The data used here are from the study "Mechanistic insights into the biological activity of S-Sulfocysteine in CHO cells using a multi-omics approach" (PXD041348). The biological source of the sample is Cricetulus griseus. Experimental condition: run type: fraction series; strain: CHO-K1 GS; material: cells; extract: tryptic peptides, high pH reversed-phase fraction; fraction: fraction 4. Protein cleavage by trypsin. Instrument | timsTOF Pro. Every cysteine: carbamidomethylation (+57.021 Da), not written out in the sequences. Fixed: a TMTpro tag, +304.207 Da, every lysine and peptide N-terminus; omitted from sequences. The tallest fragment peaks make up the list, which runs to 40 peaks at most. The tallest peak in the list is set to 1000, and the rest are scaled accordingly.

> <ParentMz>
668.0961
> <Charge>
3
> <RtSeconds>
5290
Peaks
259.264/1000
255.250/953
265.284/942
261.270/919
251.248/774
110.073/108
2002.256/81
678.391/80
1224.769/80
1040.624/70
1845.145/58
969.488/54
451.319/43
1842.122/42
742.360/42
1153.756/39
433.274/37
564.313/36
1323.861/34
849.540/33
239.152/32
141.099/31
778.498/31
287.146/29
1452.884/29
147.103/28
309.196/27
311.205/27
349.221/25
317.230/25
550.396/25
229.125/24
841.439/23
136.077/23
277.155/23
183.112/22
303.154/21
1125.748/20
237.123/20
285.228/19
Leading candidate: KTTTIAVEVK (0.90)
Mods: only the fixed ones; Calculated mass: 2001.2656 Da; Precursor mass error: +0.5 ppm; Share of listed intensity explained: 6%; Bonds covered: 5 of 9; From protein: Vigilin (Hdlbp, G3H4V0); Protein positions: 294-303; Observed mass: 2001.266 Da
Interpreted peaks: y1 = 451.319; y2 = 550.396; y4 = 778.498; y5 = 849.540; b5 = 1153.756; b6 = 1224.769; b7 = 1323.861; b8 = 1452.884; a5 = 1125.748